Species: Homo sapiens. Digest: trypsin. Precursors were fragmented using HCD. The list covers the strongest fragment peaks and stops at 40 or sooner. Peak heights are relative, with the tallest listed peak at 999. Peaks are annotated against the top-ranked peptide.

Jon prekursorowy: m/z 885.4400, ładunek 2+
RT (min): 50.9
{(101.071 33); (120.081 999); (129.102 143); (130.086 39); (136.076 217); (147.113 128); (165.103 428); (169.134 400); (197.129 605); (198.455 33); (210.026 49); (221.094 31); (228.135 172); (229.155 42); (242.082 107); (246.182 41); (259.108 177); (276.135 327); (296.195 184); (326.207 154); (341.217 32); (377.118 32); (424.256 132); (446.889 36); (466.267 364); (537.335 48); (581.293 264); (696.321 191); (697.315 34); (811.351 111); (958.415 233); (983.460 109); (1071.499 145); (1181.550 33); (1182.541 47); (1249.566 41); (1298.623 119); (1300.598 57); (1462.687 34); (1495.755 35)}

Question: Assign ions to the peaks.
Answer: {"147.113": "y1+", "246.182": "y2+", "466.267": "y4+", "581.293": "y5+", "696.321": "y6+", "811.351": "y7+", "958.415": "y8+", "1071.499": "y9+", "1298.623": "y11+", "276.135": "b2+", "129.102": "y1-H2O+", "130.086": "y1-NH3+", "229.155": "y2-NH3+", "1181.550": "y10-H2O+", "1182.541": "y10-NH3+", "259.108": "b2-NH3+", "169.134": "int(PV-CO)", "197.129": "int(PV)", "221.094": "int(GY)", "228.135": "int(VQ)", "296.195": "int(PVV)", "341.217": "int(VQL)", "424.256": "int(QPVV)", "101.071": "immonium Q", "120.081": "immonium F", "136.076": "immonium Y"}

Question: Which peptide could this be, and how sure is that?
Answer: {"FQPVVQLFDDN(+0.98)GYVK": 0.99}

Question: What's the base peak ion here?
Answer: The identity of the m/z 120.081 peak is immonium F: the immonium ion of phenylalanine.

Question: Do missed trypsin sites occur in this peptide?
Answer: Count: 0.

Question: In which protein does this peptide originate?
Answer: Cation channel sperm-associated auxiliary subunit epsilon (CATSPERE, Q5SY80), residues 762 to 776.

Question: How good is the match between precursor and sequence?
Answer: Taking 885.4409 as the calculated m/z, the error equals -1.0 ppm.